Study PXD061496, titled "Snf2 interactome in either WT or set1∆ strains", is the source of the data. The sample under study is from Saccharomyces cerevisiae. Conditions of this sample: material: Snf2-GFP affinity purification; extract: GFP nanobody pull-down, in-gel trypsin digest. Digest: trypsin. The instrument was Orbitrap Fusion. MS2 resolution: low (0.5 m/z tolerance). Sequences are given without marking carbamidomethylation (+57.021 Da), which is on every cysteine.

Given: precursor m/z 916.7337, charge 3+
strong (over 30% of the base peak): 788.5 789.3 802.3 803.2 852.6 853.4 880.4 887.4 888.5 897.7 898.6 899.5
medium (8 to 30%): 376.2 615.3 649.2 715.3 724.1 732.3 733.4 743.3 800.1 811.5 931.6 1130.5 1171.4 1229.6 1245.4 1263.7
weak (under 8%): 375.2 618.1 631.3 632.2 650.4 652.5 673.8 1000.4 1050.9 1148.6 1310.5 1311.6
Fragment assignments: 376.2 = y4, 615.3 = b16^3 or y18-18^3, 631.3 = b5-18, 649.2 = b5, 650.4 = b5 iso1, 715.3 = y7-18 or b19^3, 733.4 = y7, 743.3 = b13^2, 887.4 = b7, 888.5 = b7 iso1, 931.6 = y18^2, 1050.9 = y20^2, 1130.5 = y11-18, 1148.6 = y11, 1171.4 = y22^2, 1310.5 = y24^2
Best match: KYDEITHPPSTTDDENGDKNDN[+0.9840]GGK
Probability correct: 65%
Lower-ranked matches: KYDEITHPPSTTDDEN[+0.9840]GDKNDNGGK [15%]; KYDEITHPPSTTDDENGDKN[+0.9840]DNGGK [5%]
The doubt is over which residue is modified.
Protein match: SWI/SNF complex subunit SWI3 (SWI3, P32591); Protein's organism: Saccharomyces cerevisiae